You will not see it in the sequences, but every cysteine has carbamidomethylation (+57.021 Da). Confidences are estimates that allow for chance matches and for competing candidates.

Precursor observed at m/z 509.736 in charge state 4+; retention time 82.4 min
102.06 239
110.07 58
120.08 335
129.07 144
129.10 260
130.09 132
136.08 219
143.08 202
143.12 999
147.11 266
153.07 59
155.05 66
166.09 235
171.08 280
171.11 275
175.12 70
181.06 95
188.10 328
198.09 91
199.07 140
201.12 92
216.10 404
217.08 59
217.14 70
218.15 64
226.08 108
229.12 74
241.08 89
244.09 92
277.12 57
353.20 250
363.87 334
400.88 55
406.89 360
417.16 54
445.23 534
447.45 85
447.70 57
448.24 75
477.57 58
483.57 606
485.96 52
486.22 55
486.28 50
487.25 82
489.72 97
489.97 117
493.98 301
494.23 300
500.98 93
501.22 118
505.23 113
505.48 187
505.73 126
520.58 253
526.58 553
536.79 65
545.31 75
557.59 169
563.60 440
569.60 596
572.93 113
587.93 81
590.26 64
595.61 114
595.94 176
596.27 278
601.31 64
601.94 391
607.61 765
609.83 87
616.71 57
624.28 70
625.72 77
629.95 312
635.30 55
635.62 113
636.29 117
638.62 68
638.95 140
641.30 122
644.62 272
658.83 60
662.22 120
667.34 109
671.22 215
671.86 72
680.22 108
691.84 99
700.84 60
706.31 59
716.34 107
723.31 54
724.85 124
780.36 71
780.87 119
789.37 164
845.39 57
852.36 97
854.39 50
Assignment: NTNEEDDEVREAMTRAR (99%)
Matched intensity: 41%
Source protein: Double-strand break repair protein MRE11 (MRE11, P49959)
Position in protein: 511-527
Protein's organism: Homo sapiens
Precursor neutral mass: 2034.915 Da
What each peak is: y1 +R 175.12 | y6^2+ 353.20 | y9^2+ +VRE 545.31 | y9^3+ 363.87 | y10^2+ +E 609.83 | y10^3+ 406.89 | y11^2+ +D 667.34 | y11^3+ 445.23 | y12^2+ +D 724.85 | y12^3+ 483.57 | y13^2+ +E 789.37 | y13^3+ 526.58 | y14^3+ +E 569.60 | y15^3+ +N 607.61 | y16^3+ +T 641.30 | b2 +NT 216.10 | y4-NH3 486.28 | y8-NH3^2+ 487.25 | y9-NH3^2+ 536.79 | y10-NH3^2+ 601.31 | y11-NH3^2+ 658.83 | y12-NH3^2+ 716.34 | y13-H2O^2+ 780.36 | y13-NH3^2+ 780.87 | b2-H2O 198.09 | b2-NH3 199.07 | a2 188.10 | prec-H2O^4+ 505.23 | prec-NH3^4+ 505.48 | imm. E 102.06 | prec-NH3^4+ isotope 505.73

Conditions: The sample analysed here came from Homo sapiens. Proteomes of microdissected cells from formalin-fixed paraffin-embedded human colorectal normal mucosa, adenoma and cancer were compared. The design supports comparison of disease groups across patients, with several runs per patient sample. Recorded for this sample: material: colorectal tissue, microdissected cells (FFPE); clinical group: adenoma. Digestion was done with trypsin. Fragmentation technique: HCD.